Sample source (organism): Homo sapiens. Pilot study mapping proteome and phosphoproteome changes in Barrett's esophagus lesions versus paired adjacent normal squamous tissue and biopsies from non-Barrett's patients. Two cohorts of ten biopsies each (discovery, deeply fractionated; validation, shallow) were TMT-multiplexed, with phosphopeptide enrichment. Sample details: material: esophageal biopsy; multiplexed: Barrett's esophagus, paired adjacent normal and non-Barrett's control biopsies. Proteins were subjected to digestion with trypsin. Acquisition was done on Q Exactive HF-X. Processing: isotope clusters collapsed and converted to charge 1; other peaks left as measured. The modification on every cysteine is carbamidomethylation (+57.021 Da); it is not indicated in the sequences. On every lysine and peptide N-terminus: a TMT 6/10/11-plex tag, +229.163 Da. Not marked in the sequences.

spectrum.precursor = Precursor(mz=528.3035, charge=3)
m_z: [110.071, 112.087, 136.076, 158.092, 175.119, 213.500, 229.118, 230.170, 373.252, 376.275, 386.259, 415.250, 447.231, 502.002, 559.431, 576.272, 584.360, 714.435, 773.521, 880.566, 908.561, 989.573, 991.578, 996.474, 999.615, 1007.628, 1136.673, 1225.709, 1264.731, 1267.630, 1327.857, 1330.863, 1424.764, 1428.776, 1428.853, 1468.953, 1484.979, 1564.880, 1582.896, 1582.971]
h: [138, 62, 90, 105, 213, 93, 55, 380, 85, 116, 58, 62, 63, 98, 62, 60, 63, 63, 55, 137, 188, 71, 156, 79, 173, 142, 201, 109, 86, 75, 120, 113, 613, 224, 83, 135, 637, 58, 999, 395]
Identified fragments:
175.12 → y1
447.23 → y4
576.27 → y5
996.47 → y9
373.25 → b3²⁺
908.56 → b4
1007.63 → b5
1136.67 → b6
1264.73 → b7
158.09 → y1-NH3
559.43 → a1
880.57 → a4
1582.90 → p
112.09 → Imm-R-NH3
136.08 → Imm-Y
230.17 → cleaved tag
First choice: KASYVEQSGR (prob. 99%)
Mods: only the fixed ones
Elemental formula: C63[13C]8H117N17[15N]2O21
Mass error: +0.4 ppm
Bonds covered: 7 of 9
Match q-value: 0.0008
Order not shown by the fragments: A2-S3, S8-G9